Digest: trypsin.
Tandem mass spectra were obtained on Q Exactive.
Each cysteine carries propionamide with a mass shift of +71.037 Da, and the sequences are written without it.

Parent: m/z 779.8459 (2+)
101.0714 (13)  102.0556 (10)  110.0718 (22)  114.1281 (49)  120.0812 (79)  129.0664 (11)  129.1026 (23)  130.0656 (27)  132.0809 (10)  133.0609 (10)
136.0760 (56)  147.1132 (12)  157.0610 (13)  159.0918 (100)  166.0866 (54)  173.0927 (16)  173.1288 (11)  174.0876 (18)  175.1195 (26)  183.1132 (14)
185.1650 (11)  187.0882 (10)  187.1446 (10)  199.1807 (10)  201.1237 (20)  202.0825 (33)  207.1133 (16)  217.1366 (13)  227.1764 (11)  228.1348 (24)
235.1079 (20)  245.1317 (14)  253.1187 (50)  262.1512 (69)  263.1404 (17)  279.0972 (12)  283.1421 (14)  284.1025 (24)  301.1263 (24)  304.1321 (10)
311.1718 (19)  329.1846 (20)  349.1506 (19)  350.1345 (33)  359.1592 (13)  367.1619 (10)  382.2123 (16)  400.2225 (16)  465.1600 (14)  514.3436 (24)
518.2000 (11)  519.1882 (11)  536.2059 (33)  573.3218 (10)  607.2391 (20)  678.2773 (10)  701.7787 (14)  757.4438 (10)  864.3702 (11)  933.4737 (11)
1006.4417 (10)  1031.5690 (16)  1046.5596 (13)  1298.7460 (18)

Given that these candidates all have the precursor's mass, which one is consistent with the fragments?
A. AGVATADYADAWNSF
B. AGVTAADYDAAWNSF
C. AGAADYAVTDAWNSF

B, peptide AGVTAADYDAAWNSF.

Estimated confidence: 99%
Matched peaks: 166.0866 = y1, 253.1187 = y2, 367.1619 = y3, 129.0664 = b2, 228.1348 = b3, 329.1846 = b4, 400.2225 = b5, 864.3702 = b9, 1006.4417 = b11, 235.1079 = y2-H2O, 349.1506 = y3-H2O, 350.1345 = y3-NH3, 536.2059 = y4-NH3, 311.1718 = b4-H2O, 382.2123 = b5-H2O, 101.0714 = a2, 173.0927 = internal TA, 173.1288 = internal VT-CO, 174.0876 = internal NS-CO, 183.1132 = internal VT-H2O, 201.1237 = internal VT, 202.0825 = internal NS, 279.0972 = internal DY, 359.1592 = internal TAAD, 465.1600 = internal ADYD, 120.0812 = imm(F), 136.0760 = imm(Y), 159.0918 = imm(W)